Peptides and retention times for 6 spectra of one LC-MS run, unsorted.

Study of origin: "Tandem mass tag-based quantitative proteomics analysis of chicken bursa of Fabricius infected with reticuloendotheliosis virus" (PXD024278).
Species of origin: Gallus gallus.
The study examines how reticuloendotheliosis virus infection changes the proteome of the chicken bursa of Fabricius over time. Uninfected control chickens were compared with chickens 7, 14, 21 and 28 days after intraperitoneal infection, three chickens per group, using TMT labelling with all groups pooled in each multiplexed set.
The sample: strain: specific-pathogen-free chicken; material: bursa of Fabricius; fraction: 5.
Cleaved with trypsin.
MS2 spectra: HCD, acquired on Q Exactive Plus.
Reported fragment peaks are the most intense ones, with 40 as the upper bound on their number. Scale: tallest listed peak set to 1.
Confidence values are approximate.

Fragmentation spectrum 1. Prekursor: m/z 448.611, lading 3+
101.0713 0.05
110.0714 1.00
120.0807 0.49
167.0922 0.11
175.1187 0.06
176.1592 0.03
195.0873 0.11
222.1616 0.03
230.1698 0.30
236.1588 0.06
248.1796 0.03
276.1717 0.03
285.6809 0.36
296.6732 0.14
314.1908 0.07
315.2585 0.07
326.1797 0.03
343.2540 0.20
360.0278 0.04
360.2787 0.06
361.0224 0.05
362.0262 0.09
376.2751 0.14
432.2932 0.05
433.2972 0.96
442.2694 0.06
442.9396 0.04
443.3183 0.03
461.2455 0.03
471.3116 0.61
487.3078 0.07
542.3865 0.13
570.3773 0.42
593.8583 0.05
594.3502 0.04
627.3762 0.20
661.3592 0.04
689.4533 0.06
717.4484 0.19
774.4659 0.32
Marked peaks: y1 (376.2751), y2 (433.2972), y3^2+ (285.6809), y4 (627.3762), y4^2+ (314.1908), b1 (343.2540), b2 (471.3116), b3 (570.3773), b4 (717.4484), b5 (774.4659), a1 (315.2585), a2 (443.3183), a3 (542.3865), a4 (689.4533), prec-NH3^3+ (442.9396), internal GH-CO (167.0922), internal GH (195.0873), imm. Q (101.0713), imm. H (110.0714), imm. F (120.0807), whole tag (230.1698)
Putative peptide: [TMT6plex]-IQVFGHGK[TMT6plex] - confident, 99%
RT: 18.6 min

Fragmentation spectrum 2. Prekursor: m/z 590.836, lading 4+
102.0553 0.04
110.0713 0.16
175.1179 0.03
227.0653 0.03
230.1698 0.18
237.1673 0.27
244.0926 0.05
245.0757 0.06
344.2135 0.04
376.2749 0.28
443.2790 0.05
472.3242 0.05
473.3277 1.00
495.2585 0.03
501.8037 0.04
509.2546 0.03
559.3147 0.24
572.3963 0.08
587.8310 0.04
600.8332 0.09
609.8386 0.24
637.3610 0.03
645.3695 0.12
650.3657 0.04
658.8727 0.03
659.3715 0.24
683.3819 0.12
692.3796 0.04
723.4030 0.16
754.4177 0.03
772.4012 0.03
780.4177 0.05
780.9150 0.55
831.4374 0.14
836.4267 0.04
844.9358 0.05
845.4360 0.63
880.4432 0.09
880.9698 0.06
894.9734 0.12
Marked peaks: y1 (376.2749), y2 (473.3277), y2^2+ (237.1673), y3 (572.3963), b1 (344.2135), b2 (443.2790), b5^2+ (501.8037), b6^2+ (559.3147), b7^2+ (609.8386), b8^2+ (659.3715), b9^2+ (723.4030), b10^2+ (780.9150), b11^2+ (845.4360), b12^2+ (894.9734), b7-H2O^2+ (600.8332), b8-H2O^2+ (650.3657), b10-NH3^2+ (772.4012), b11-H2O^2+ (836.4267), internal N[Deamidated]E-H2O (227.0653), internal QN[Deamidated] (244.0926), internal N[Deamidated]E (245.0757), imm. E (102.0553), whole tag (230.1698)
Putative peptide: [TMT6plex]-NVSDK[TMT6plex]DTVQN[Deamidated]EVVPK[TMT6plex] - probable, 95%
RT: 18.6 min

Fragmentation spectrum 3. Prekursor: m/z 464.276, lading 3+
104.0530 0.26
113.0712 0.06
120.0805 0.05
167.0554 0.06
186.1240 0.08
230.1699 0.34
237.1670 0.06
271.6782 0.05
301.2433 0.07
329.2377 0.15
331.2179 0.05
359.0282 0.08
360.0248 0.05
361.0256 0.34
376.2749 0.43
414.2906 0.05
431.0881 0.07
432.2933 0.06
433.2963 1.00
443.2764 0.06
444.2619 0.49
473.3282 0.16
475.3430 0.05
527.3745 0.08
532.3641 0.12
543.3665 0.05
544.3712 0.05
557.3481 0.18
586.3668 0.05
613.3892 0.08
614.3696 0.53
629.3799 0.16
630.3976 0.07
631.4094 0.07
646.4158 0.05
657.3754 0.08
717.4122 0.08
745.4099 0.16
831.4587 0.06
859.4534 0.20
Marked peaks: y1 (376.2749), y2 (433.2963), y3 (532.3641), b1 (329.2377), b2 (444.2619), b3 (557.3481), b4 (614.3696), b5 (745.4099), b6 (859.4534), y4-NH3 (629.3799), a1 (301.2433), a5 (717.4122), a6 (831.4587), imm. M (104.0530), whole tag (230.1699)
Putative peptide: [TMT6plex]-VN[Deamidated]LGMNVGK[TMT6plex] - confident, 99%
RT: 23.3 min

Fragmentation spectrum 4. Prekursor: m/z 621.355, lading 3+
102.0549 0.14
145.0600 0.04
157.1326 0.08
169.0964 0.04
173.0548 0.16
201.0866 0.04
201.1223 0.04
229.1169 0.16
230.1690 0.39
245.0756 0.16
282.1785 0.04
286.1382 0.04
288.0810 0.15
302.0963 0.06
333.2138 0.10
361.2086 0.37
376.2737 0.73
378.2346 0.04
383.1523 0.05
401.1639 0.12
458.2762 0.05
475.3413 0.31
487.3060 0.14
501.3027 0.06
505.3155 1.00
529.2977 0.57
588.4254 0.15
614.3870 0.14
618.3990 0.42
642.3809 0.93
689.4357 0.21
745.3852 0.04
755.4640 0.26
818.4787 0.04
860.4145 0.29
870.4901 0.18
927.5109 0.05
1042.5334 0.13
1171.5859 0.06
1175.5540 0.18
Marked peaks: y1 (376.2737), y2 (475.3413), y3 (588.4254), b2 (458.2762), b5 (745.3852), b6 (860.4145), b9 (1175.5540), a3 (487.3060), imm. E (102.0549), whole tag (230.1690)
Putative peptide: [TMT6plex]-LN[Deamidated]GTEDLSDVIVK[TMT6plex] - confident, 98%
RT: 28.8 min

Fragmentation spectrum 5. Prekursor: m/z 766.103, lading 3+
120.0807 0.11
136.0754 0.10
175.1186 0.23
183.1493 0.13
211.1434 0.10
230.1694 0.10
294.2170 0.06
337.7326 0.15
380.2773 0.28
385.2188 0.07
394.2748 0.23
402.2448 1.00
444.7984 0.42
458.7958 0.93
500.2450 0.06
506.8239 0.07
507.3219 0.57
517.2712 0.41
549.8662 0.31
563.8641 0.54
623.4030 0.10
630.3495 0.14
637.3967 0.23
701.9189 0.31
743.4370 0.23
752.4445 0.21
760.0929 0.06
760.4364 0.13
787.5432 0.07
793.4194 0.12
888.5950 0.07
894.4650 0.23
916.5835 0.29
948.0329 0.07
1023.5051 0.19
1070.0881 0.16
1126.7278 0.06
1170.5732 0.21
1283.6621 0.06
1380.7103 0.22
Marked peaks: y1 (175.1186), y3 (402.2448), y4 (517.2712), y5 (630.3495), y6 (793.4194), y7 (894.4650), y8 (1023.5051), y9 (1170.5732), y10 (1283.6621), y11 (1380.7103), b1^2+ (294.2170), b2^2+ (337.7326), b3 (787.5432), b3^2+ (394.2748), b4 (916.5835), b4^2+ (458.7958), b5^2+ (507.3219), b6 (1126.7278), b6^2+ (563.8641), b7^2+ (637.3967), b8^2+ (701.9189), b9^2+ (752.4445), b12^2+ (948.0329), y3-NH3 (385.2188), y4-NH3 (500.2450), b9-H2O^2+ (743.4370), a4 (888.5950), prec-H2O^3+ (760.0929), internal PL-CO (183.1493), internal PL (211.1434), imm. F (120.0807), imm. Y (136.0754), whole tag (230.1694)
Putative peptide: [TMT6plex]-K[TMT6plex]SLEPLFETYIN[Deamidated]NLR - confident, 99%
RT: 29.7 min

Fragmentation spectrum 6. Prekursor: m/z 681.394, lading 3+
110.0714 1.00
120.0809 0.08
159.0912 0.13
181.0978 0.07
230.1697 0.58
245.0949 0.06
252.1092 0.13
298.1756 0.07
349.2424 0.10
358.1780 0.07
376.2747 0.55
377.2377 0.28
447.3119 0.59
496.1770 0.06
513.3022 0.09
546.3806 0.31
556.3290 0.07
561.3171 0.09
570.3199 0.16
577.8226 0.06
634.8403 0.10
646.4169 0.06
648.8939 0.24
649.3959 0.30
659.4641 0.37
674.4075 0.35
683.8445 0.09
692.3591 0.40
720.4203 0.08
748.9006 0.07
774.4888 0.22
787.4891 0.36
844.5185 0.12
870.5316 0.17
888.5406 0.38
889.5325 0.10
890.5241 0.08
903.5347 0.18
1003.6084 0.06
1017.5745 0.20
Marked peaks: y1 (376.2747), y2 (447.3119), y3 (546.3806), y4 (659.4641), y5 (774.4888), y6 (903.5347), y7 (1017.5745), y8^2+ (577.8226), b1 (377.2377), b3 (561.3171), b4 (674.4075), b5 (787.4891), b6 (888.5406), b7^2+ (513.3022), b8^2+ (570.3199), b9^2+ (634.8403), b10^2+ (692.3591), b11^2+ (748.9006), b6-H2O (870.5316), b10-NH3^2+ (683.8445), a1 (349.2424), internal HN (252.1092), internal PSL (298.1756), internal HNEN[Deamidated] (496.1770), imm. H (110.0714), imm. F (120.0809), whole tag (230.1697)
Putative peptide: [TMT6plex]-FPSLLTHNEN[Deamidated]LVAK[TMT6plex] - confident, 99%
RT: 28.2 min